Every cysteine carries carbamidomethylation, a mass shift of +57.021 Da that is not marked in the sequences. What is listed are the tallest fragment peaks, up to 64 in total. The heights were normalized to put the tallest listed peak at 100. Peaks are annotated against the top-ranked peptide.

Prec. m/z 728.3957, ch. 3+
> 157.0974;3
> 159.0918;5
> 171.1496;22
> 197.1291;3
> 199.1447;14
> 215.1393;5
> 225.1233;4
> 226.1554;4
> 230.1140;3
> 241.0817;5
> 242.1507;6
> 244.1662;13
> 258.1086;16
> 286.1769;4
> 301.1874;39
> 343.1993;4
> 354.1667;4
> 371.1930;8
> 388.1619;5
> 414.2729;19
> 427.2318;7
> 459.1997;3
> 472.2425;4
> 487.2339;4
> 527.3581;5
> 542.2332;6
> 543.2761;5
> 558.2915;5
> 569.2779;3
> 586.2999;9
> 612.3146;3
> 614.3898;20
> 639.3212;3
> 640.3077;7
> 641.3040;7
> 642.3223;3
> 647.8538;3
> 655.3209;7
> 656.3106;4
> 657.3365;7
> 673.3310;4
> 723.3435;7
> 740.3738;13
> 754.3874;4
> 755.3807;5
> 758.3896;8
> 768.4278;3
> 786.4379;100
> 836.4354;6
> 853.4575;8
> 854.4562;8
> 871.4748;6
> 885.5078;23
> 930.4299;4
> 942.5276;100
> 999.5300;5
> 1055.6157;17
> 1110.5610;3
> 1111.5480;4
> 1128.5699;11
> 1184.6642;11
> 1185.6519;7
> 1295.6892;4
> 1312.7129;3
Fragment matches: 157.0974 internal-GV, 159.0918 Imm-W, 171.1496 a2, 197.1291 internal-TI-18, 199.1447 b2, 215.1393 internal-TI, 226.1554 y2-18, 230.1140 internal-QE-28, 242.1507 internal-IQ, 244.1662 y2, 258.1086 internal-QE, 286.1769 b3, 301.1874 y3, 343.1993 internal-TIQ, 371.1930 internal-IQE, 388.1619 internal-SNW, 414.2729 y4, 459.1997 internal-SNWA, 472.2425 internal-TIQE, 487.2339 internal-VSNW, 527.3581 y5, 569.2779 b5-17, 586.2999 b5, 614.3898 y6, 639.3212 b6-18, 640.3077 b6-17, 647.8538 y13-18^2+, 657.3365 b6, 740.3738 b7-18, 758.3896 b7, 768.4278 y8-18, 786.4379 y8, 853.4575 b8-18, 854.4562 b8-18 13C, 871.4748 b8, 885.5078 y9, 942.5276 y10, 999.5300 b9, 1055.6157 y11, 1110.5610 b10-18, 1111.5480 b10-17, 1128.5699 b10, 1184.6642 y12, 1295.6892 y13-17, 1312.7129 y13
Candidates, best first:
1) VVSNWATIQELGVGDSLLGPK: high
Modified residues: none
Chemical formula: C98H159N25O31
Theoretical neutral mass: 2182.1634 Da
Precursor error: +0.9 ppm
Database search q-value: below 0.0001
Stretches of unproven order: N4-W5, G14-D15, P20-K21

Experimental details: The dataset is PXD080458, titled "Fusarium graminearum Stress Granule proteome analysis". Organism: Fusarium graminearum. Experimental condition: extract: stress granule-enriched fraction. Digestion was done with trypsin. The data come from Q Exactive.